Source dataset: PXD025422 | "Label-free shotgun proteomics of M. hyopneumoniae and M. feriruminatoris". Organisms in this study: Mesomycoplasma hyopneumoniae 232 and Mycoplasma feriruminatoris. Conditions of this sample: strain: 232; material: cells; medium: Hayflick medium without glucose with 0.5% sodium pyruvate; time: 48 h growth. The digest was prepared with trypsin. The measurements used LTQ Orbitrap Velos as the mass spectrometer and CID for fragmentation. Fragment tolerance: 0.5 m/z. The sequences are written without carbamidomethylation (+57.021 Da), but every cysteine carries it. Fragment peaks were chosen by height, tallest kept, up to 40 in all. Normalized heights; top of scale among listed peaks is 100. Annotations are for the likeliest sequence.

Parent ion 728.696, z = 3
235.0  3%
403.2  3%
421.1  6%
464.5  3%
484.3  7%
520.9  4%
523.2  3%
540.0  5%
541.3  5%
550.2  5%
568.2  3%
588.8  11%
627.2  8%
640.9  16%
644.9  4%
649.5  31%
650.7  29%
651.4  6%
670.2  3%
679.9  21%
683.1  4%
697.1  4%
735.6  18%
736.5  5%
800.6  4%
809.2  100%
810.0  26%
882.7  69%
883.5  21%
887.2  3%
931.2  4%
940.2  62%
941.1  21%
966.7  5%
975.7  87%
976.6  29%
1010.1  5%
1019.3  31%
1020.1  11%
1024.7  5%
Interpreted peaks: 809.2 (y13(2+)) | 975.7 (y16(2+)) | 882.7 (y14(2+)) | 940.2 (y15(2+)) | 1019.3 (y17(2+)) | 649.5 (y10(2+)) | 679.9 (y17(3+)) | 735.6 (y12(2+)) | 588.8 (y14(3+)) | 421.1 (b4) | 1010.1 (y17-H2O(2+)) | 550.2 (b5-H2O) | 541.3 (y4) | 520.9 (y8(2+)) | 931.2 (y15-H2O(2+)) | 670.2 (y5) | 568.2 (b5) | 235.0 (b2) | 464.5 (y7(2+)) | 403.2 (b4-H2O)
Likeliest peptide: FSADFFGDQEIKEEPIRR (prob. 0.99)
Modified residues: none
Calculated mass: 2183.0647 Da
Intensity explained: 69%
Bonds covered: 11 of 17